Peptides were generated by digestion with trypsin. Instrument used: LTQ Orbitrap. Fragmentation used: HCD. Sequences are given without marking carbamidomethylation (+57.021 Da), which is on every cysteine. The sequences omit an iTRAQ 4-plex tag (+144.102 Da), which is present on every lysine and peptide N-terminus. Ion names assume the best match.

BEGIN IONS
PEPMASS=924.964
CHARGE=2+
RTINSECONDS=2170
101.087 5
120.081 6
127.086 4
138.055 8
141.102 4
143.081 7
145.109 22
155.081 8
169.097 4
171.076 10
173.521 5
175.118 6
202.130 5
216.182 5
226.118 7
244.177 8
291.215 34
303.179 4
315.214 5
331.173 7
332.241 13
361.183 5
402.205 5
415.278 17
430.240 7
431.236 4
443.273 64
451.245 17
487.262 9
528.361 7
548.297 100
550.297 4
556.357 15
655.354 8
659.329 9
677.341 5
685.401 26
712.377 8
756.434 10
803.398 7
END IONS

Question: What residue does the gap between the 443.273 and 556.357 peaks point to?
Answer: The difference is 113.084, which corresponds to leucine or isoleucine (L/I), residue mass 113.084.

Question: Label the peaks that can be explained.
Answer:
291.215 y1 +K
451.245 y2 +C
548.297 y3 +P
677.341 y4 +E
244.177 b1 +V
315.214 b2 +A
443.273 b3 +Q
556.357 b4 +L
685.401 b5 +E
756.434 b6 +A
659.329 y4-H2O
216.182 a1
415.278 a3
528.361 a4
145.109 whole tag

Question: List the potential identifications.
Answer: VAQLEAQCQEPCK (prob. 0.99)

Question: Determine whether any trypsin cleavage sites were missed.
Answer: No missed cleavages.

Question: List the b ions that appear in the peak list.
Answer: b1, b2, b3, b4, b5 and b6.

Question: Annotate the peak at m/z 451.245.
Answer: m/z 451.245 represents y2, namely the last 2 residues (CK), charge 1+.

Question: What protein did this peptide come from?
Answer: Fibrinogen gamma chain (FGG, P02679), residues 154 to 166.